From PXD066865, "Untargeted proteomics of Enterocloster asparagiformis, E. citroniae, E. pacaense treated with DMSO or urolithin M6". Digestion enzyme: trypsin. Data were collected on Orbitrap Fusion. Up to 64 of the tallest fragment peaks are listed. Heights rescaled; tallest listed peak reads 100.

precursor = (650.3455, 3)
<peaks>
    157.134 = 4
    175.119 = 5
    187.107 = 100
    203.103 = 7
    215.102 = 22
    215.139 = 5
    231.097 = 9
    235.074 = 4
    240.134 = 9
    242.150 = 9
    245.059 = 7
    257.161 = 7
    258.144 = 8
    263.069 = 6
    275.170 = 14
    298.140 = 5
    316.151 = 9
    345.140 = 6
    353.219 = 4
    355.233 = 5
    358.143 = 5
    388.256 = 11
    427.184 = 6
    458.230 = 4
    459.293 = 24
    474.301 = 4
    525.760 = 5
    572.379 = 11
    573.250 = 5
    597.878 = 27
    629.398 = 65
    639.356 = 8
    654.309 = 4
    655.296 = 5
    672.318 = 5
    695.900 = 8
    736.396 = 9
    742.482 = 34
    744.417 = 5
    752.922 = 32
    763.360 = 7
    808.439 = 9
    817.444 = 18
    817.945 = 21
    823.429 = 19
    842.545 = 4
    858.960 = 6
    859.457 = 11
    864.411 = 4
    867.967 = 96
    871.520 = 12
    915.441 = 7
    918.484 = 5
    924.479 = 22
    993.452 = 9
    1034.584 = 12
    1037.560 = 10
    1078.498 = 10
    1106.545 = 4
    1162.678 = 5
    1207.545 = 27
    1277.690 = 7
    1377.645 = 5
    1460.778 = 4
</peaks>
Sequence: DVTENLDKYELGIALQK
Match confidence: 0.99
Molecular formula: C86H141N21O30
Precursor error: -0.3 ppm
Backbone bonds with an ion: 14 of 16
Stretches of unproven order: D1-V2, Q16-K17
What each peak is: a2 (187.107) | y15++ (867.967) | y6 (629.398) | y7 (742.482) | y13++ (752.922) | b10 (1207.545) | y4 (459.293) | b2 (215.102) | y14++ isotope (817.945) | y14++ (817.444) | y2 (275.170) | y8 (871.520) | y9 (1034.584) | y5 (572.379) | y15-NH3++ (859.457) | y3 (388.256) | b9 (1078.498) | int(LQ) (242.150) | int(TE) (231.097) | y14-H2O++ (808.439) | b3 (316.151) | y2-NH3 (258.144) | y11++ (639.356) | y12++ (695.900) | b8 (915.441) | int(TE-CO) (203.103) | y2-H2O (257.161) | y11 (1277.690) | int(TEN) (345.140) | b4-H2O (427.184) | y15-H2O++ (858.960) | y10 (1162.678) | y13-NH3++ (744.417) | b6 (672.318) | b3-H2O (298.140) | b6-NH3 (655.296) | b12 (1377.645) | int(LGIA) (355.233) | b8++ (458.230) | b6-H2O (654.309)